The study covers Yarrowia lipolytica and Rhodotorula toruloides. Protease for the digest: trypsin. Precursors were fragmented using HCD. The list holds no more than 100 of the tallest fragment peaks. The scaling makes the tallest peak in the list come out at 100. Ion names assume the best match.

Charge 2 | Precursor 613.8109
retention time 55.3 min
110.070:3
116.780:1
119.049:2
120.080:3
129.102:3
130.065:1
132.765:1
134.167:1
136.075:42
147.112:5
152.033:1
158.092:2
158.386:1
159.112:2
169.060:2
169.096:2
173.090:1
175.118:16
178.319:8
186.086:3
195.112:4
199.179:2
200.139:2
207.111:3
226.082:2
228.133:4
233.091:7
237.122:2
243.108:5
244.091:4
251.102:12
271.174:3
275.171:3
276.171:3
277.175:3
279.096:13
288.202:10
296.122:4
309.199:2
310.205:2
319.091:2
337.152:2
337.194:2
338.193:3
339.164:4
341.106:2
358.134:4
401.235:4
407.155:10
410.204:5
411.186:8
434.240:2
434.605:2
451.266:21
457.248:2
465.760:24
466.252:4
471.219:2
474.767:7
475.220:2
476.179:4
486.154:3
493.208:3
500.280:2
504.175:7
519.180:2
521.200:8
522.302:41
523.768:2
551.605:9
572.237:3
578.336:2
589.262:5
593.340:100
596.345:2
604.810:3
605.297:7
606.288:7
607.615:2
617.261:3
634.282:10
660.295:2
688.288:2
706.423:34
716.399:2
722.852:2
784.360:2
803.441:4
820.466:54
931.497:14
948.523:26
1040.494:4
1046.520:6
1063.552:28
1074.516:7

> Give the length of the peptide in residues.
It has 10 residues.

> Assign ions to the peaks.
593.340 is y(5), 820.466 is y(7), 136.075 is immonium Y, 522.302 is y(4), 706.423 is y(6), 1063.552 is y(9), 948.523 is y(8), 451.266 is y(3), 175.118 is y(1), 931.497 is y(8)-NH3, 279.096 is b(2), 251.102 is a(2), 407.155 is b(3), 288.202 is y(2), 634.282 is b(5), 521.200 is b(4), 605.297 is precursor-NH3^2+, 474.767 is y(8)^2+, 504.175 is b(4)-NH3, 606.288 is a(5), 1046.520 is y(9)-NH3, 243.108 is QN internal, 244.091 is DQ internal, 466.252 is y(8)-NH3^2+, 228.133 is NL internal, 358.134 is DQN internal, 803.441 is y(7)-NH3, 617.261 is b(5)-NH3, 271.174 is y(2)-NH3, 604.810 is precursor-H2O^2+, 471.219 is DQNL internal, 523.768 is y(9)-NH3^2+, 158.092 is y(1)-NH3, 434.240 is y(3)-NH3, 688.288 is b(6)-NH3, 200.139 is NL-CO internal

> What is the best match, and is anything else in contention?
YDQNLAAYIR
How sure: 99%
Next best: nothing close